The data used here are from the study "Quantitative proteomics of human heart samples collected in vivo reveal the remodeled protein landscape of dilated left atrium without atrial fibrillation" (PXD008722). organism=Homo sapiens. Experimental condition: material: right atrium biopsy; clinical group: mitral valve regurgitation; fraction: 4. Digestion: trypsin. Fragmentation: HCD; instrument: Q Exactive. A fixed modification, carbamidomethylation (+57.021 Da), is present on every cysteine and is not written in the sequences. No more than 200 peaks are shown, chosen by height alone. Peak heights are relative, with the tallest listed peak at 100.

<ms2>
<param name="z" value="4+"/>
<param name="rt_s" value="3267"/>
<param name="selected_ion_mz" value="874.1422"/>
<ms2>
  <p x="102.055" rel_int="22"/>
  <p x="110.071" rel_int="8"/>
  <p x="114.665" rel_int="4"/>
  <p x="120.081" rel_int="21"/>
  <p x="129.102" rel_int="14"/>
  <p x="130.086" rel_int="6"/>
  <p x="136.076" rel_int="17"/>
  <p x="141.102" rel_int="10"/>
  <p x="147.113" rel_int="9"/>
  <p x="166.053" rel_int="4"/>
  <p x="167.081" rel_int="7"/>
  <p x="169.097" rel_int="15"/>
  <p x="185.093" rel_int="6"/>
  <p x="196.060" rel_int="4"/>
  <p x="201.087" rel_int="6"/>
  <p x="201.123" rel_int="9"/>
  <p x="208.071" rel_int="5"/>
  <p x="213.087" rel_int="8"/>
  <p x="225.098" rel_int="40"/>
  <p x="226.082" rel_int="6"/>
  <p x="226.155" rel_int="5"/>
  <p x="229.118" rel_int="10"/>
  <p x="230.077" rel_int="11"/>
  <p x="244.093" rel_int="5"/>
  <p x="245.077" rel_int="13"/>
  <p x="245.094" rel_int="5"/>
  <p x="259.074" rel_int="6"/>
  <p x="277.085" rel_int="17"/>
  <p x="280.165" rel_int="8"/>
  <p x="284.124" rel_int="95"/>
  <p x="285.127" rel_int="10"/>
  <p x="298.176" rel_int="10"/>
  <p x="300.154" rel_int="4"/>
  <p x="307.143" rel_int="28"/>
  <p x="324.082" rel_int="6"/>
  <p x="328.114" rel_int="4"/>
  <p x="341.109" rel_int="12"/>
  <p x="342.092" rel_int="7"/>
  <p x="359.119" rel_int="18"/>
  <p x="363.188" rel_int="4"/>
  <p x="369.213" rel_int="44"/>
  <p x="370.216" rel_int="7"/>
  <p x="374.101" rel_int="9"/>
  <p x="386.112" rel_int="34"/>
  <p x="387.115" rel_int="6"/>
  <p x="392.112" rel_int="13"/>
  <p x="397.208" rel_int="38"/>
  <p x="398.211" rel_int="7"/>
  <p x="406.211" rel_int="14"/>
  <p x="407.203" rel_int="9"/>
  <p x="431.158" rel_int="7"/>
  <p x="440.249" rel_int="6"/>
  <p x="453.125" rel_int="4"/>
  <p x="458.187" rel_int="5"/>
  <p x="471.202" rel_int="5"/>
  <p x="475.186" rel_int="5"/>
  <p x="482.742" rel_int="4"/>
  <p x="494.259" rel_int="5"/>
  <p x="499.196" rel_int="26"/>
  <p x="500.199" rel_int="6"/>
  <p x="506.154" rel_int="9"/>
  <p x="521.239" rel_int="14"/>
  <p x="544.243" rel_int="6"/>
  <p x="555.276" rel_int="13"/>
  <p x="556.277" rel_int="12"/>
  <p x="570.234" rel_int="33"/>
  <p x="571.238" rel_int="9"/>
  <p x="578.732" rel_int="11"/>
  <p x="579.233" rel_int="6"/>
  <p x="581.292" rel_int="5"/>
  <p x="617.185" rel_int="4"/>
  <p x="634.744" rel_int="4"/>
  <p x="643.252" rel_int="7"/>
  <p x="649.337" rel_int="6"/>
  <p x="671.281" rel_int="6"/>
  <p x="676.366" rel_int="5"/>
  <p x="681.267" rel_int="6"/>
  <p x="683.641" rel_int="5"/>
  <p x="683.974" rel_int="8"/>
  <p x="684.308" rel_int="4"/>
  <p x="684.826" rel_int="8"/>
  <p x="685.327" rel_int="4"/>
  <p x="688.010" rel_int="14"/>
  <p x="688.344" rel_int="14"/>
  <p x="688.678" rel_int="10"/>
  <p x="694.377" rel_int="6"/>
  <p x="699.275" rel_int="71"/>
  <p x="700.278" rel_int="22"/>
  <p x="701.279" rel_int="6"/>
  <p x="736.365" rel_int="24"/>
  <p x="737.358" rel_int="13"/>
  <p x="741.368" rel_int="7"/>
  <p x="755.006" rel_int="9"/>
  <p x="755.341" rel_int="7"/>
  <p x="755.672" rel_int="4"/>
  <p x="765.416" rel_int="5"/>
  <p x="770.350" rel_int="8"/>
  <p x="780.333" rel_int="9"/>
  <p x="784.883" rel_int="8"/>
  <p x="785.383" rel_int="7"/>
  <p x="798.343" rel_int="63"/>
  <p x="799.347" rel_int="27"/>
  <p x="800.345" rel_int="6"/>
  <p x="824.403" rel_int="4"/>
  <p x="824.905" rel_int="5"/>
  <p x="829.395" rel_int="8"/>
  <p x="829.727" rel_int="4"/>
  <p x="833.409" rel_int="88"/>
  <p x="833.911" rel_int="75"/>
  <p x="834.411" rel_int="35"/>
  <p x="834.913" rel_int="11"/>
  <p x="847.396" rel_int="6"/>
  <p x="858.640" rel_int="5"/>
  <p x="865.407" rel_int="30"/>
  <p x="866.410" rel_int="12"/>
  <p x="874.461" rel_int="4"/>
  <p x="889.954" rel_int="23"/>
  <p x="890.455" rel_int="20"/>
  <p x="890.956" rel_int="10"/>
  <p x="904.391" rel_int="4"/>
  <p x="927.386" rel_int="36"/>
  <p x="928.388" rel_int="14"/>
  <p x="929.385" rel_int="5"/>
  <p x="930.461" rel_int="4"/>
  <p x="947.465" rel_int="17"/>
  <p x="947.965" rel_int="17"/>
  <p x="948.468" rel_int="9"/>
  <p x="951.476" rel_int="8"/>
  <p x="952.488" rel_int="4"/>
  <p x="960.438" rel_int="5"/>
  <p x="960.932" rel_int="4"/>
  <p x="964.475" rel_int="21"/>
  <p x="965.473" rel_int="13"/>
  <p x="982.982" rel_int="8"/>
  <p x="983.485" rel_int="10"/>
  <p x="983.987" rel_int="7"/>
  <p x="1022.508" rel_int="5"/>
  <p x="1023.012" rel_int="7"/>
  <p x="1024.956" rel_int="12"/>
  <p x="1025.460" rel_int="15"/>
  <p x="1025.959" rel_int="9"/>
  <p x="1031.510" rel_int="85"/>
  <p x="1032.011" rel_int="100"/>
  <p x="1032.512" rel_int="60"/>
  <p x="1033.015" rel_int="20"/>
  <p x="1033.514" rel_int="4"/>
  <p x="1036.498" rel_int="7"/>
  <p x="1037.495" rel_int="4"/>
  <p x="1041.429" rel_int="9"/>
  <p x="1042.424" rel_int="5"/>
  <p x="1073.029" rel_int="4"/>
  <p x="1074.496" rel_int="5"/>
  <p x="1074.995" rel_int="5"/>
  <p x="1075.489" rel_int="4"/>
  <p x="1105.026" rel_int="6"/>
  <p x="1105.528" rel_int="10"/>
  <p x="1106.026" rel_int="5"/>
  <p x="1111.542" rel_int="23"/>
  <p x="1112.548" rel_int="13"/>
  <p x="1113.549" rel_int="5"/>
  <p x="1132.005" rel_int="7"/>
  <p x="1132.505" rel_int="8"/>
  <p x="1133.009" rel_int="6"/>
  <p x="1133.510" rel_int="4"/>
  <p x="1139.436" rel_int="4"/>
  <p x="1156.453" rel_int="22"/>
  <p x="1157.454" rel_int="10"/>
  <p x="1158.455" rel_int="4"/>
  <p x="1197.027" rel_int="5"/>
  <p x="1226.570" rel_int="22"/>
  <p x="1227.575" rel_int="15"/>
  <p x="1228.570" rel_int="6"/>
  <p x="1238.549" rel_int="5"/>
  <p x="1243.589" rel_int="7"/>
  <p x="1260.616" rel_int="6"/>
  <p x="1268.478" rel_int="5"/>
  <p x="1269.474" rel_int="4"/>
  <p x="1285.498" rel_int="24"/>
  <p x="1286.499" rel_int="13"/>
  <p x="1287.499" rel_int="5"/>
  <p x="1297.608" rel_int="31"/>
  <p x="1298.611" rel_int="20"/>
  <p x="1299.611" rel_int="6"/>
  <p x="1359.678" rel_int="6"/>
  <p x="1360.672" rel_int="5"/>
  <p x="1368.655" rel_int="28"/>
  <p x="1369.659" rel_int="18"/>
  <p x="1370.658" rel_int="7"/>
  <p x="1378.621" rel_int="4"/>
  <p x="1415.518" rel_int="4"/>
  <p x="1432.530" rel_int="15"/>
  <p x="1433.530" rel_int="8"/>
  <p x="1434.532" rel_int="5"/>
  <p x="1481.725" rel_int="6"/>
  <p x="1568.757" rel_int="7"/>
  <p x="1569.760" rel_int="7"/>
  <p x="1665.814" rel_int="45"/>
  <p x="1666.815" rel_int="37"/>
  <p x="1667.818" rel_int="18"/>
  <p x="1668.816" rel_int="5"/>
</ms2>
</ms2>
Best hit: no confident match
Measured neutral mass: 3492.540 Da